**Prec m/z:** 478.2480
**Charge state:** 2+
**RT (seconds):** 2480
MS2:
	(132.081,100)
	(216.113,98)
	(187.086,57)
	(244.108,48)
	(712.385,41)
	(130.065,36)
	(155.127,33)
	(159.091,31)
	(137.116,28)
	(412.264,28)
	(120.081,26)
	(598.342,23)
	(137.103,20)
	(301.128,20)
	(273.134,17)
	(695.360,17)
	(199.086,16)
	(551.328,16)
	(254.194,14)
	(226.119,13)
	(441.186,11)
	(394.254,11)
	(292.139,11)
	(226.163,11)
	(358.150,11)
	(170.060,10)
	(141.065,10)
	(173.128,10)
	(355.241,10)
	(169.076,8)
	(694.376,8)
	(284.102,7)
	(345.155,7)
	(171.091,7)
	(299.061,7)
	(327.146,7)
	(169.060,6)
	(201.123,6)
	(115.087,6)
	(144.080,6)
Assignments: {"y1-H2O": 137.116, "y1": 155.127, "immonium W": 159.091, "internal-TV-CO": 173.128, "internal-TV": 201.123, "a2": 216.113, "b2": 244.108, "y2": 254.194, "internal-WN-CO": 273.134, "internal-WN": 301.128, "internal-WGT-H2O": 327.146, "internal-WGT": 345.155, "y3": 355.241, "b3": 358.150, "y4-H2O": 394.254, "y4": 412.264, "y5": 598.342, "y6-H2O": 694.376, "y6-NH3": 695.360, "y6": 712.385}
Proposed peptide: GWNWGTVK[Label:13C(6)15N(2)]
How sure: 0.99
Modified residues: a heavy SILAC label on K8; Calculated mass: 954.4803 Da; Error: +1.2 ppm; Bond coverage: 6 of 7; Measured neutral mass: 954.481 Da; Residues whose order the peaks leave open: G1-W2

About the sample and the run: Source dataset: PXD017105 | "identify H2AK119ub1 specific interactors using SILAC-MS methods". Species of origin: Homo sapiens. The sample: strain: HEK293T; material: nuclear extract pull-down; extract: mononucleosome pull-down, in-gel digest; bait: H2AK119ub1 mononucleosome and unmodified H2A mononucleosome mixed. Digestion: trypsin. Tandem mass spectra were obtained on Q Exactive by means of HCD fragmentation.